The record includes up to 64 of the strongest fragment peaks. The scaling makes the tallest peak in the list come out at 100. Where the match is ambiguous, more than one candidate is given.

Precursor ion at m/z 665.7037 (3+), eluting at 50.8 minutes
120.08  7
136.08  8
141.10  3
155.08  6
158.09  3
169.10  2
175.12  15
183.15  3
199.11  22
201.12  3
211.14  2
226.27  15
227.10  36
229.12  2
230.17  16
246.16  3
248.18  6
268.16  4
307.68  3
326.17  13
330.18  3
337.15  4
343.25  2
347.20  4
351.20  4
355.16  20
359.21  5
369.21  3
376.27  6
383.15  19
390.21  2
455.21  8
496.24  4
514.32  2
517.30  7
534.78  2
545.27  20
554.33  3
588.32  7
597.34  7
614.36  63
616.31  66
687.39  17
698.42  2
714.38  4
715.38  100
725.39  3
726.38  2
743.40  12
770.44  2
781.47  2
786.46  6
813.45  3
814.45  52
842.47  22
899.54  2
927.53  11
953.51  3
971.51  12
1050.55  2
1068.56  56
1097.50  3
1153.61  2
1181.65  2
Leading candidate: [TMT6plex]-EGEAVVLPEVEPGLTAR [99%]
Modifications: a TMT 6/10/11-plex tag on the N-terminus; Formula: C85[13C]4H148N21[15N]O29; Calculated monoisotopic mass: 1994.0887 Da; Precursor error: +0.3 ppm; Protein: Syndecan-1 (SDC1, P18827); Species: Homo sapiens; Residues whose order the peaks leave open: G2-E3, P12-L14
Peak labels: 155.08 (internal PG), 158.09 (y1-NH3), 175.12 (y1), 183.15 (internal LP-CO), 199.11 (internal PE-CO), 201.12 (internal EV-CO), 211.14 (internal LP), 227.10 (internal PE), 229.12 (internal EV), 230.17 (intact tag), 246.16 (y2), 268.16 (internal PGL), 307.68 (y6(2+)), 326.17 (internal PEV), 330.18 (y3-NH3), 347.20 (y3), 359.21 (b1), 369.21 (internal PGLT), 455.21 (internal PEVE), 534.78 (y10(2+)), 545.27 (b3), 588.32 (a4), 597.34 (y6-NH3), 614.36 (y6), 616.31 (b4), 687.39 (a5), 715.38 (b5), 725.39 (y7-H2O), 726.38 (y7-NH3), 743.40 (y7), 786.46 (a6), 814.45 (b6), 842.47 (y8), 927.53 (b7), 953.51 (y9-H2O), 971.51 (y9), 1050.55 (y10-H2O), 1068.56 (y10), 1181.65 (y11)

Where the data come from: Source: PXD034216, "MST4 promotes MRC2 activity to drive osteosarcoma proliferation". The sample was obtained from Homo sapiens. Sample conditions: strain: SaOS-2; material: osteosarcoma cells; tmt mix: MST4 overexpression and empty vector control, three replicates each. Protease used: trypsin. The instrument was Orbitrap Fusion, and the fragmentation method was HCD.